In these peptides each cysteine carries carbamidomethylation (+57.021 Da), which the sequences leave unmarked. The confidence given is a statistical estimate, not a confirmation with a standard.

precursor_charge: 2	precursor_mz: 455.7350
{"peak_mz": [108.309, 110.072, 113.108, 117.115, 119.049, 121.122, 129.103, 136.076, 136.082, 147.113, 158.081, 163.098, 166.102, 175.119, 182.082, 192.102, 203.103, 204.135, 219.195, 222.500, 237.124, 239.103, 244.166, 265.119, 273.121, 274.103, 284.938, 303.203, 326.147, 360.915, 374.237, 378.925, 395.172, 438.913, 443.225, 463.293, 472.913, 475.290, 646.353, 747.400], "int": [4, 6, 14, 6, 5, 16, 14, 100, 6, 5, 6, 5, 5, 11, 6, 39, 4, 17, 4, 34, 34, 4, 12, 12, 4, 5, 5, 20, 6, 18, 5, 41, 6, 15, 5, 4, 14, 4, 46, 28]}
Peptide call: YTGNTAVGK 0.99
Elemental formula: C39H63N11O14
Protein match: Aldehyde dehydrogenase family 3 member A2 (ALDH3A2, P51648)
Location: 183-191
Organism: Homo sapiens
Neutral mass: 909.455 Da
Order not fixed by the main ion series: G3-N4
Fragment matches:
- y1, 147.11
- y2, 204.14
- y3, 303.20
- y4, 374.24
- y5, 475.29
- y7, 646.35
- y8, 747.40
- b2, 265.12
- y1-H2O, 129.10
- a2, 237.12
- internal-TGN, 273.12
- imm Y, 136.08

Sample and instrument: The analysed material came from Homo sapiens. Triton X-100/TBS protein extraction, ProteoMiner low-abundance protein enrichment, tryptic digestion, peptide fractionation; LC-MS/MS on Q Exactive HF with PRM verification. Recorded for this sample: material: kidney tissue; method: LC-MS/MS, Q Exactive HF. For these spectra the fragmentation method was HCD.